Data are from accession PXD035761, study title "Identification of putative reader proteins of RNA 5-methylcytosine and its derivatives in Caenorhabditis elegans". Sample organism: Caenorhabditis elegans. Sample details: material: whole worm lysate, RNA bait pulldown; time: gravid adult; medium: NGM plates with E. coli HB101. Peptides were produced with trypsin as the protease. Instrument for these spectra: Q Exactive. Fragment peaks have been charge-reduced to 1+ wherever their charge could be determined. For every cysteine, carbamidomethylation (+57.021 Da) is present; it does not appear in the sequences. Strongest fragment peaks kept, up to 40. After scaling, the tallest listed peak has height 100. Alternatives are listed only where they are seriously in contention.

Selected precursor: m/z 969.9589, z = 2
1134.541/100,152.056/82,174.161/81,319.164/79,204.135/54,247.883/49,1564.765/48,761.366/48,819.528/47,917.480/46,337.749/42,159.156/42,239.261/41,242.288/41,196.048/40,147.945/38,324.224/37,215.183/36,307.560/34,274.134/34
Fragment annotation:
204.14  y2
319.16  y3
917.48  y9
1134.54  y11
1564.77  y15
Top candidate: SGETPSFVGCIGDVTLN[Deamidated]GK (90%)
Molecular formula: C82H131N21O31S
Precursor mass error: -0.4 ppm
Matched intensity: 32%
Bond coverage: 5 of 18
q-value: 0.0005
Observed mass: 1937.903 Da